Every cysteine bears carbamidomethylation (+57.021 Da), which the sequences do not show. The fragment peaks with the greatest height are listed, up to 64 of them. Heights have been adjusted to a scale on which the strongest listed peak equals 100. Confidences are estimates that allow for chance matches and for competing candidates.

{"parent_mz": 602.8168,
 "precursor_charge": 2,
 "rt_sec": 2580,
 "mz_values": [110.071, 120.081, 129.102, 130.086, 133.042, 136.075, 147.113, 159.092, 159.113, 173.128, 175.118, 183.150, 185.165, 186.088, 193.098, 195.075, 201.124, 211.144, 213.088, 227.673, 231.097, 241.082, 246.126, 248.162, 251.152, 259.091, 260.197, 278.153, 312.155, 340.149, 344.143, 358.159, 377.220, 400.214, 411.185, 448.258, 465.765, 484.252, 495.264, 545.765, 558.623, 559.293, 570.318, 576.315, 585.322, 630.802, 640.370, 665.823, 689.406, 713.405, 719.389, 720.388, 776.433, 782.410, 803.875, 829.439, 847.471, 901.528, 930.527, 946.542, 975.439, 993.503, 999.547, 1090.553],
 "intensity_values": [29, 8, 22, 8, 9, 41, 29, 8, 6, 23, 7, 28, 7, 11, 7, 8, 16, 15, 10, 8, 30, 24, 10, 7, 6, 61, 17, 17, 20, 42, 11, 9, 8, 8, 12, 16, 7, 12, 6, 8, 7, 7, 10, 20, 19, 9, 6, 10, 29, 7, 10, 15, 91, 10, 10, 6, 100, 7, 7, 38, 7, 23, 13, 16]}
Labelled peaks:
147.113	y1
278.153	y2
377.220	y3
448.258	y4
576.315	y5
689.406	y6
776.433	y7
847.471	y8
946.542	y9
259.091	b2
358.159	b3
129.102	y1-H2O
130.086	y1-NH3
559.293	y5-NH3
241.082	b2-H2O
340.149	b3-H2O
411.185	b4-H2O
231.097	a2
173.128	SL-CO internal
201.124	SL internal
Candidate: EEVASLQAVMK [99%]
Mods: none | Elemental formula: C51H89N13O18S | Share of listed intensity explained: 54% | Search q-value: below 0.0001 | From protein: Rab GTPase-binding effector protein 1 (RABEP1, Q15276) | Location: 112-122 | Measured neutral mass: 1203.619 Da | Residues the ladder does not order: none

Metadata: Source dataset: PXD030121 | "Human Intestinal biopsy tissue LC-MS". Sample organism: Homo sapiens. Experimental condition: material: colon biopsy tissue; clinical group: severe ulcerative colitis; treatment: none (no infliximab history). Proteolysis was carried out with trypsin. MS instrument: Orbitrap Exploris 480 | fragmentation: HCD.